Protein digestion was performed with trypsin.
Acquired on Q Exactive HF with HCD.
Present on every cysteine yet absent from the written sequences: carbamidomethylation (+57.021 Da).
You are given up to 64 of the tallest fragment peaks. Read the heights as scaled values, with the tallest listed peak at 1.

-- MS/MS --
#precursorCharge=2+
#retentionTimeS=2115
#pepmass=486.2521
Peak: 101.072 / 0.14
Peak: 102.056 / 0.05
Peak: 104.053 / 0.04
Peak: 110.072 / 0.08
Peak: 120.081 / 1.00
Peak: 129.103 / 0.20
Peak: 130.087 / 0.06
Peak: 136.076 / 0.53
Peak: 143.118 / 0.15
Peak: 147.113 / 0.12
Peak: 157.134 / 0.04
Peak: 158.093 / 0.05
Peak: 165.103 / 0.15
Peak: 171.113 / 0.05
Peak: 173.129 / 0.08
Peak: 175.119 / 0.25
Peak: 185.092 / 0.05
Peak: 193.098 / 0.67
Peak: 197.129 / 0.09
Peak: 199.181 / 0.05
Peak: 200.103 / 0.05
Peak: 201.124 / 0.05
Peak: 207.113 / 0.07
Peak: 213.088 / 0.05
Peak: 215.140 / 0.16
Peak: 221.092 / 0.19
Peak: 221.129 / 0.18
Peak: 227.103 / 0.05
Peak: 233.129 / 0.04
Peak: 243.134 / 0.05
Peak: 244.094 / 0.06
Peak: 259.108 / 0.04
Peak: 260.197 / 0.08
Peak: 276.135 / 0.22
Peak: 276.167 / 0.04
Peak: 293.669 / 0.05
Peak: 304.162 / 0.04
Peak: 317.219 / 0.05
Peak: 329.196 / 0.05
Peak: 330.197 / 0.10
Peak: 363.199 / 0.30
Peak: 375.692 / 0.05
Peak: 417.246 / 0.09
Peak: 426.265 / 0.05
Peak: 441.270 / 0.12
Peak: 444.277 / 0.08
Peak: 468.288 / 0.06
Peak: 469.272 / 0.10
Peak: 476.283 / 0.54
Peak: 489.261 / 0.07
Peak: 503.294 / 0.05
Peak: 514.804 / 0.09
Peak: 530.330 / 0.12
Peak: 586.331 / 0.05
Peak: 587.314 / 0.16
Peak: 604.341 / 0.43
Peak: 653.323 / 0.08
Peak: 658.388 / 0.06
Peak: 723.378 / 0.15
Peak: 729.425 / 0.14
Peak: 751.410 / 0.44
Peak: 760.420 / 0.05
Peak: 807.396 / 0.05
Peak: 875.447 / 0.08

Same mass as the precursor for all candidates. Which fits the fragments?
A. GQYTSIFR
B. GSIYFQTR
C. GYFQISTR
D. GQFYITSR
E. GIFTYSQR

C, that is, GYFQISTR. The counts of b and y ions that match are 1 for A, 2 for B, 7 for C, 3 for D and 2 for E.

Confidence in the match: 0.99
Peaks accounted for: {"y1": 175.119, "y2": 276.167, "y3": 363.199, "y4": 476.283, "y5": 604.341, "y6": 751.410, "b2": 221.092, "y1-NH3": 158.093, "y5-H2O": 586.331, "y5-NH3": 587.314, "y5-H2O^2": 293.669, "a2": 193.098, "int IS-CO": 173.129, "int IS": 201.124, "int FQ": 276.135, "imm Q": 101.072, "imm F": 120.081, "imm Y": 136.076}